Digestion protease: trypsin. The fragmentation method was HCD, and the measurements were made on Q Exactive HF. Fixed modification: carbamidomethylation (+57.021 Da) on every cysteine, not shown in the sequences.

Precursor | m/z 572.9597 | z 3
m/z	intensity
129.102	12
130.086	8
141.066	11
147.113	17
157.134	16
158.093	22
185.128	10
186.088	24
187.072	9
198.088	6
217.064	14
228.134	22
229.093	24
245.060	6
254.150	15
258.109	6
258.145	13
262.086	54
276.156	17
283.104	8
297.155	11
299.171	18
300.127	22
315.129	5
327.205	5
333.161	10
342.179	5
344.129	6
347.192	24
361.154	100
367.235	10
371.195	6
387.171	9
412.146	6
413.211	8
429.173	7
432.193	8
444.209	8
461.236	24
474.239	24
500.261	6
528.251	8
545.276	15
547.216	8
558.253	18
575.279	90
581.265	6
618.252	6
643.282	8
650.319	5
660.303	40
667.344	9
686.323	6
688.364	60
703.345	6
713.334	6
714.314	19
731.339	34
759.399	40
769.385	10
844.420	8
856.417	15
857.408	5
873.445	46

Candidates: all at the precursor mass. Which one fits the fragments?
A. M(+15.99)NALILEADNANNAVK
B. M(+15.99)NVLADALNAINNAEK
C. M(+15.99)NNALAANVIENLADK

The answer is B.

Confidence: firm, 99%
Annotation: 147.113 is y1, 276.156 is y2, 347.192 is y3, 461.236 is y4, 575.279 is y5, 688.364 is y6, 759.399 is y7, 873.445 is y8, 262.086 is b2, 361.154 is b3, 474.239 is b4, 545.276 is b5, 660.303 is b6, 731.339 is b7, 844.420 is b8, 129.102 is y1-H2O, 130.086 is y1-NH3, 258.145 is y2-H2O, 444.209 is y4-NH3, 558.253 is y5-NH3, 371.195 is y7-H2O++, 856.417 is y8-NH3, 198.088 is b2-CH4SO, 245.060 is b2-NH3, 297.155 is b3-CH4SO, 344.129 is b3-NH3, 528.251 is b5-NH3, 643.282 is b6-NH3, 667.344 is b7-CH4SO, 713.334 is b7-H2O, 714.314 is b7-NH3, 333.161 is a3, 703.345 is a7, 157.134 is internal LA-CO, 158.093 is internal NA-CO, 185.128 is internal LA, 186.088 is internal NA, 187.072 is internal AD, 228.134 is internal LN, 229.093 is internal NN, 258.109 is internal ADA, 299.171 is internal ALN, 315.129 is internal NAE, 327.205 is internal NVL, 342.179 is internal INN, 413.211 is internal NAIN, 429.173 is internal NNAE